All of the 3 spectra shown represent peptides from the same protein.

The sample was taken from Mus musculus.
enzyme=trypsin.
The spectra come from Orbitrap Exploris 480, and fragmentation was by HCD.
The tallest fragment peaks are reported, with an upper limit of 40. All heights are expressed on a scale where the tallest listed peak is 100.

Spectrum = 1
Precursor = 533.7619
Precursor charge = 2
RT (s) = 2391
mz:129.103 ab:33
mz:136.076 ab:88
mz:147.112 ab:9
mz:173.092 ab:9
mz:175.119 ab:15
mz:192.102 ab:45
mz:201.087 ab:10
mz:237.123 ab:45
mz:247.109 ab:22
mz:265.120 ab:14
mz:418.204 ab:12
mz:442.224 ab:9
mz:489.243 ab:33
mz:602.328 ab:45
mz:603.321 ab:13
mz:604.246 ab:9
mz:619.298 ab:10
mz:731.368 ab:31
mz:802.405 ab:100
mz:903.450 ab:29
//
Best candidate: YTAEIAENR [99%]
Fragment matches: Y immonium at 136.076, int(TA) at 173.092, y1 at 175.119, int(AE) at 201.087, a2 at 237.123, b2-18 at 247.109, b2 at 265.120, y3 at 418.204, y4 at 489.243, y5 at 602.328, y6 at 731.368, y7 at 802.405, y8 at 903.450

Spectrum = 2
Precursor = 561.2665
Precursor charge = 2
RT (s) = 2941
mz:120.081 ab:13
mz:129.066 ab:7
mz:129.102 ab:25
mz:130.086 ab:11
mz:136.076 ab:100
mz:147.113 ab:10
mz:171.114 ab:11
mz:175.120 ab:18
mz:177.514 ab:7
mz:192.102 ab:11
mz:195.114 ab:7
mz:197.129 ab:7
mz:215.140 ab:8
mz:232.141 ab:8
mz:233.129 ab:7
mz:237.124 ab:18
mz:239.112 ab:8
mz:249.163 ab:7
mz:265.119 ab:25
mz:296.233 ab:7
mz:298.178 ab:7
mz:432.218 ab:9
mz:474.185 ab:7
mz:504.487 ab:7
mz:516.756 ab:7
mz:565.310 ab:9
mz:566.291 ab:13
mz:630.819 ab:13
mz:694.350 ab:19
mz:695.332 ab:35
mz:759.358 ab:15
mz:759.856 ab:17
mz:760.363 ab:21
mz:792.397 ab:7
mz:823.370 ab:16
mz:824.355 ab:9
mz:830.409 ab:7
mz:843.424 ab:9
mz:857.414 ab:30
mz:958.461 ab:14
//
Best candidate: YTYEDFKR [99%]
Fragment matches: F immonium at 120.081, Y immonium at 136.076, y1 at 175.120, a2 at 237.124, b2 at 265.119, y4 at 565.310, y5 at 694.350, y6 at 857.414, y7 at 958.461

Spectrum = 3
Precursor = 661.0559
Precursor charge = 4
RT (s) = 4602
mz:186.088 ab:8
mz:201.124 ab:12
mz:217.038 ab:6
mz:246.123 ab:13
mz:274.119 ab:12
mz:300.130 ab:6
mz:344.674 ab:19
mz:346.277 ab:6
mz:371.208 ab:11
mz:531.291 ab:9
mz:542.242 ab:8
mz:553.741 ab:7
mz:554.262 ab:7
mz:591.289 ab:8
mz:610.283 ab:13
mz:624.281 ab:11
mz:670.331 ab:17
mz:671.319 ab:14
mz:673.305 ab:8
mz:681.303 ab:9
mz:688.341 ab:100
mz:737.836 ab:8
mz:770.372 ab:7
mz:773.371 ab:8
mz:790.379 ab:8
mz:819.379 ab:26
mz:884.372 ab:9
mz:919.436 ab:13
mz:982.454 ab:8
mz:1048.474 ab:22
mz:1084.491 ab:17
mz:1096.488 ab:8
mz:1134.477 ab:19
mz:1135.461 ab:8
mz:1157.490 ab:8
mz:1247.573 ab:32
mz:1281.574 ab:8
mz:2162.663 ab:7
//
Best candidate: LSVQTHSTDDYINANYMPGYHSK [99%]
Fragment matches: int(NA) at 186.088, b2 at 201.124, int(NAN) at 300.130, y6^2 at 344.674, y3 at 371.208, y5 at 591.289, b11^2 at 624.281, y6-18 at 670.331, y6-17 at 671.319, y6 at 688.341, b13^2 at 737.836, b14^2 at 773.371, y7 at 819.379, y8 at 982.454, b10 at 1084.491, y9 at 1096.488, b11 at 1247.573, y11 at 1281.574

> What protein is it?
Receptor-type tyrosine-protein phosphatase eta (Ptprj, Q64455).

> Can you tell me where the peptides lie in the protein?
YTYEDFKR (770-777), YTAEIAENR (959-967), LSVQTHSTDDYINANYMPGYHSK (985-1007).

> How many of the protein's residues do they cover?
40 of 1238 residues; coverage 3%.